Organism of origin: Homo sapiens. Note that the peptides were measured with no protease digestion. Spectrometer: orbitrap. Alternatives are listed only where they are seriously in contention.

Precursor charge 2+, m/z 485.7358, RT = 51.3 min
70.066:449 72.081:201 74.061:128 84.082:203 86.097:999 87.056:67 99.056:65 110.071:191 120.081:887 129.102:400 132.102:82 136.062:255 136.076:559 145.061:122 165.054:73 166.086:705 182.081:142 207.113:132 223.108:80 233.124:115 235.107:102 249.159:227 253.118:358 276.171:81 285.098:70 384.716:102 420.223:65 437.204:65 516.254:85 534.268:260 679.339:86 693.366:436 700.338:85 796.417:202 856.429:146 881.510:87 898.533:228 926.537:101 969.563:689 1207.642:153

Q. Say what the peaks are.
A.
Imm-P: 70.066
Imm-K-NH3: 84.082
Imm-N: 87.056
Imm-F: 120.081
b2: 145.061
y1: 166.086
y2-H2O: 235.107
y2: 253.118
b4: 420.223
y4: 437.204
b5-H2O: 516.254
b5: 534.268
y6: 679.339
b7-H2O: 700.338

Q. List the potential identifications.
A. GSFKNPSSF, 99%

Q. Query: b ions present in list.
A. b2, b4 and b5.

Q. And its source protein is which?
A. Lathosterol oxidase (SC5D, O75845), residues 252 to 260.

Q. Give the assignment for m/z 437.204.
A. m/z 437.204 is y4: the last 4 residues (PSSF), charge 1+.